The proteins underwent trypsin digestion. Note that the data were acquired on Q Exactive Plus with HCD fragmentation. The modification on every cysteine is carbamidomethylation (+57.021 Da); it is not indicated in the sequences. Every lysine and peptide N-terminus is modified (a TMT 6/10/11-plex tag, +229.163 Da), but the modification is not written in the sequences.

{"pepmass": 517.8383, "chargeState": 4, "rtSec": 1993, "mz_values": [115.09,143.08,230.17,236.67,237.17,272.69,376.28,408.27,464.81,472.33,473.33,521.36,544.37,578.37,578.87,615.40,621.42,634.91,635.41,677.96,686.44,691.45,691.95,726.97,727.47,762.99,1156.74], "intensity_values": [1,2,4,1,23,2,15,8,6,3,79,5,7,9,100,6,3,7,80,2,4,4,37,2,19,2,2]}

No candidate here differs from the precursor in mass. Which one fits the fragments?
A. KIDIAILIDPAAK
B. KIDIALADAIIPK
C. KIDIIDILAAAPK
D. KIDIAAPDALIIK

KIDIIDILAAAPK (C).

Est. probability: 0.99
Marked peaks: 115.09 (AA-CO internal), 143.08 (AA internal), 230.17 (intact tag), 237.17 (y2^2+), 272.69 (y3^2+), 376.28 (y1), 408.27 (b3^2+), 464.81 (b4^2+), 473.33 (y2), 521.36 (b5^2+), 544.37 (y3), 578.87 (b6^2+), 615.40 (y4), 635.41 (b7^2+), 686.44 (y5), 691.95 (b8^2+), 727.47 (b9^2+), 762.99 (b10^2+), 1156.74 (b6)